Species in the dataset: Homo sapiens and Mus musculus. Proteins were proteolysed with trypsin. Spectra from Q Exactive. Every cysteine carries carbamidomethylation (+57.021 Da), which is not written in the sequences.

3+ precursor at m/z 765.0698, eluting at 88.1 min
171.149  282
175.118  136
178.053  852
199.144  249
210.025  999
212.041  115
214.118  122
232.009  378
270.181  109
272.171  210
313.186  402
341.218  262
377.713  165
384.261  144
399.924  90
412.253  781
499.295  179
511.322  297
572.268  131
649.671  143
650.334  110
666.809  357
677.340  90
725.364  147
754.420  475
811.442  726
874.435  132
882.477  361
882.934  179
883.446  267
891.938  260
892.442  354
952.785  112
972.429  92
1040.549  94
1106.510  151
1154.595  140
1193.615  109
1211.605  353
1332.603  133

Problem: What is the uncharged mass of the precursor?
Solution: 2292.188 Da [(m/z − 1.00728) × 3].

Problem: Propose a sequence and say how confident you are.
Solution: VVAAAVPSSGSGVGGGGTAGPGTGGLPR, secure

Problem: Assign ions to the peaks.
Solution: 175.118 (y1), 272.171 (y2), 499.295 (y5), 754.420 (y8), 377.713 (y8++), 811.442 (y9), 882.477 (y10), 1040.549 (y12), 1154.595 (y14), 1211.605 (y15), 891.938 (y22++), 199.144 (b2), 270.181 (b3), 341.218 (b4), 412.253 (b5), 511.322 (b6), 1193.615 (y15-H2O), 882.934 (y22-H2O++), 171.149 (a2), 384.261 (a5), 214.118 (internal-AAA), 313.186 (internal-VAAA), 892.442 (y22++ 13C)

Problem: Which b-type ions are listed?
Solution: b2, b3, b4, b5 and b6.